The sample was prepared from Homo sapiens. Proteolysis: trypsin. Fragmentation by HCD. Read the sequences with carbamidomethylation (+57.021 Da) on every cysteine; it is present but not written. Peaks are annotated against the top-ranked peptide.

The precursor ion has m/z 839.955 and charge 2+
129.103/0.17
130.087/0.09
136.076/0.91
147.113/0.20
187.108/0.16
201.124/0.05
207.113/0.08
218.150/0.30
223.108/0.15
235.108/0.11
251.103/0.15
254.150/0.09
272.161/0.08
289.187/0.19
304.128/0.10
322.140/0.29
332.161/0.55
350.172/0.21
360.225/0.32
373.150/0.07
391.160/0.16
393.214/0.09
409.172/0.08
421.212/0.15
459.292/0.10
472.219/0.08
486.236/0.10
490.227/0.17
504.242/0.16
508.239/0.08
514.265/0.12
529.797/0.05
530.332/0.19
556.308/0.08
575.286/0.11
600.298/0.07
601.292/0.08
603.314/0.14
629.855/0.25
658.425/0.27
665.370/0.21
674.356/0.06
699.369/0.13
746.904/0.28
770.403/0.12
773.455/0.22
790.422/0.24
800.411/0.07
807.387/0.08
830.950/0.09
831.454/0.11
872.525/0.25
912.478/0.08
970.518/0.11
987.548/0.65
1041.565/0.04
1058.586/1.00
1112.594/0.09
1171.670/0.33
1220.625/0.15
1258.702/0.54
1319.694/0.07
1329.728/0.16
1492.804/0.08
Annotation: 129.10 y1-H2O, 130.09 y1-NH3, 136.08 imm Y, 147.11 y1, 187.11 b2, 201.12 y2-NH3, 207.11 int. YA-CO, 218.15 y2, 223.11 int. SY-CO, 235.11 int. YA, 251.10 int. SY, 272.16 y3-NH3, 289.19 y3, 304.13 int. SYA-H2O, 322.14 int. SYA, 332.16 b3-H2O, 350.17 b3, 360.23 y4, 393.21 a4, 409.17 int. SYAS, 421.21 b4, 459.29 y5, 490.23 b5-H2O, 508.24 b5, 529.80 y11++, 530.33 y6, 603.31 b6-H2O, 629.86 y13++, 658.43 y7, 665.37 y14++, 674.36 b7-H2O, 746.90 y15++, 773.46 y8, 790.42 y16++, 807.39 b8, 830.95 precursor-H2O++, 831.45 precursor-H2O++ 13C, 872.53 y9, 970.52 y10-NH3, 987.55 y10, 1041.57 y11-NH3, 1058.59 y11, 1171.67 y12, 1220.63 b12, 1258.70 y13, 1319.69 b13, 1329.73 y14, 1492.80 y15
Top candidate: VSYASLADVDKAVAAAK, confident
Calculated mass: 1677.8938 Da | Bond coverage: 16 of 16 | Protein match: Mitochondrial 10-formyltetrahydrofolate dehydrogenase (ALDH1L2, Q3SY69) | Residues: 474-490 | Species: Homo sapiens | Observed mass: 1677.895 Da